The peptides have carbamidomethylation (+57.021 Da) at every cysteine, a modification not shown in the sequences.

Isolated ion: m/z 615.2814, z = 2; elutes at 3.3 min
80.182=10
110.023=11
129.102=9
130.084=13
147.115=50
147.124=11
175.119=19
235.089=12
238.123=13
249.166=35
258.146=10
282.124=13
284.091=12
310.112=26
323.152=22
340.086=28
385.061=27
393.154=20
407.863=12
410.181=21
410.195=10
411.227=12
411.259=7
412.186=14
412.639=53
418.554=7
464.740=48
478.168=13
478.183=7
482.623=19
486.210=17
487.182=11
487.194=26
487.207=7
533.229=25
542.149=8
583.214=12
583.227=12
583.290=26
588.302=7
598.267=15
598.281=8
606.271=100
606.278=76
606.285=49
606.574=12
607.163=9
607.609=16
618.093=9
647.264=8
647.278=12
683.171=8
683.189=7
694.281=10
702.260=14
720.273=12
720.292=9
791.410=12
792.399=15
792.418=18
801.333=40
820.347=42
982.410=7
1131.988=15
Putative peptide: EGDHGSHVYTK
ID confidence: 99%
PTMs: none
Formula: C52H76N16O19
Calculated mass: 1228.5473 Da
Explained intensity: 30%
Backbone bonds with an ion: 7 of 10
Specificity: one end was not made by the enzyme
Interpreted peaks: 129.102 y1-H2O, 147.115 y1, 282.124 int HGS, 284.091 b3-H2O, 410.181 b8^2+, 411.227 y3, 464.740 y8^2+, 478.168 b5-H2O, 533.229 b10-H2O^2+, 583.214 b6, 606.278 parent-H2O^2+, 702.260 b7-H2O, 720.273 b7, 791.410 y7, 801.333 b8-H2O, 982.410 b9

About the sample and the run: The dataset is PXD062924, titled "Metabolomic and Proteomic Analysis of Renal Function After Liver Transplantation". The sample was sourced from Homo sapiens. Serum from liver transplant recipients with normal or impaired kidney function after transplantation, plus one patient whose kidney function recovered, was profiled by untargeted metabolomics and proteomics at 2 and 5 weeks post-transplant. The runs deposited here are repeated iterative MS/MS acquisitions of a pooled, albumin and immunoglobulin depleted serum digest used for peptide identification. Conditions of this sample: run type: pooled QC; method: iterative MS/MS, 8 µl injection, HSA/immunoglobulin depleted. Peptides were generated by digestion with trypsin. Fragmentation | CID.